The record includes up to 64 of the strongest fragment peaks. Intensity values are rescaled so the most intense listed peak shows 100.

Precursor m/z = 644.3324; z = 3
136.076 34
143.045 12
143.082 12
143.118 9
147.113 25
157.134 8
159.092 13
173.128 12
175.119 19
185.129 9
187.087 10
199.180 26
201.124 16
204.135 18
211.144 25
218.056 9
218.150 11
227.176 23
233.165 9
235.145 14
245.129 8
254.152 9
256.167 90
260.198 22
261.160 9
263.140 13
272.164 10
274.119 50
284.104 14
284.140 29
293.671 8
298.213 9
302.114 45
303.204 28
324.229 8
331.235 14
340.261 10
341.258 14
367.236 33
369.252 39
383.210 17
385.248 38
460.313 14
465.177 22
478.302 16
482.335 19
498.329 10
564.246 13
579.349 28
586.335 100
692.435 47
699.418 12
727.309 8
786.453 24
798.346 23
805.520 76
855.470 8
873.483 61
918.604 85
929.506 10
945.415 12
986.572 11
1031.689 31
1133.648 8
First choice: DWYVYAFLSSLPWVGK
Confidence in the match: high
Mods: none | Calculated mass: 1929.9665 Da | Mass error: +4.6 ppm | Source protein: Nuclear cap-binding protein subunit 1 (NCBP1, Q09161) | Location: 167-182 | Order taken from the database: D1-W2, P12-W13
Marked peaks: immonium Y = 136.076; y1 = 147.113; immonium W = 159.092; y2 = 204.135; a2 = 274.119; b2-H2O = 284.104; y5(2+) = 293.671; b2 = 302.114; y3 = 303.204; internal PWV = 383.210; b3 = 465.177; b4 = 564.246; y5 = 586.335; y6 = 699.418; b5 = 727.309; y7 = 786.453; b6 = 798.346; y8-H2O = 855.470; y8 = 873.483; b7 = 945.415; y9 = 986.572

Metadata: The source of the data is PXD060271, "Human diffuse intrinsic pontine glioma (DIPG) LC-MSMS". The biological material was derived from Homo sapiens. The sample was digested using trypsin. Recorded with HCD fragmentation (instrument: Q Exactive HF).